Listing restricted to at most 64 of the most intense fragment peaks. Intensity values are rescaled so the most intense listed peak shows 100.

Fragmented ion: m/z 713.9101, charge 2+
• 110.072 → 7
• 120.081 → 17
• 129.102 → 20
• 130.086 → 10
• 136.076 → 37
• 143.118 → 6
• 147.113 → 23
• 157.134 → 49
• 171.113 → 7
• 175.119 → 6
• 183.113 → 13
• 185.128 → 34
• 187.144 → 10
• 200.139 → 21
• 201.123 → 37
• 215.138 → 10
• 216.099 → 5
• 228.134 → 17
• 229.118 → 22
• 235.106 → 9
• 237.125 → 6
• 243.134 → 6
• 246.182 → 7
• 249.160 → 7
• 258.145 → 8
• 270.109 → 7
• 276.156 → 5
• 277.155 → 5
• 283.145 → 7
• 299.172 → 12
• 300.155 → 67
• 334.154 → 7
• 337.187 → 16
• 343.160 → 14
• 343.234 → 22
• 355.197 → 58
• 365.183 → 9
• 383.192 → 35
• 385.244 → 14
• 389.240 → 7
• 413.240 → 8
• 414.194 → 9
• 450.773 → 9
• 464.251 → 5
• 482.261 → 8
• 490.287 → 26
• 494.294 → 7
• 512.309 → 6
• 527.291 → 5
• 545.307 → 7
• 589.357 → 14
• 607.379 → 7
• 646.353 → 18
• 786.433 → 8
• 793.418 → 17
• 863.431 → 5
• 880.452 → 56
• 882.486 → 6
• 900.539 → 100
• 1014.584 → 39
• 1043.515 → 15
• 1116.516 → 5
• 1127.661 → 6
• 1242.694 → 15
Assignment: ALN[+0.9840]LNPTLVTIEK
Reliability: confident, 99%
Mods: deamidation on N3
Elemental formula: C64H111N15O21
Monoisotopic mass: 1425.8079 Da
Precursor mass error: -1.6 ppm
Share of listed intensity explained: 44%
Bonds covered: 9 of 12
Species: Psylliodes chrysocephalus
Observed mass: 1425.806 Da
Residues whose order the peaks leave open: A1-L2, P6-L8
Annotated peaks: 129.102 [y(1)-H2O], 130.086 [y(1)-NH3], 147.113 [y(1)], 157.134 [a(2)], 185.128 [b(2)], 258.145 [y(2)-H2O], 276.156 [y(2)], 300.155 [b(3)], 343.160 [internal-N[+0.9840]LN], 385.244 [a(4)], 389.240 [y(3)], 413.240 [b(4)], 450.773 [y(8)++], 490.287 [y(4)], 512.309 [internal-PTLVT], 589.357 [y(5)], 900.539 [y(8)], 1014.584 [y(9)], 1127.661 [y(10)], 1242.694 [y(11)]

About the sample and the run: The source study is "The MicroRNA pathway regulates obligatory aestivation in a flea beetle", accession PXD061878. Source organism: Psylliodes chrysocephalus. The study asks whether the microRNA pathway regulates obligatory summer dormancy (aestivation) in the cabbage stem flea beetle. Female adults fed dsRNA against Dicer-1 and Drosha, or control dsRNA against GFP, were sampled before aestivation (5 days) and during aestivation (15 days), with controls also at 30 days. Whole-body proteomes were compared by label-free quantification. Conditions of this sample: material: whole body, adult females (pool of 4). Proteins were cut into peptides with trypsin. Spectra were acquired by HCD fragmentation; the instrument was Q Exactive.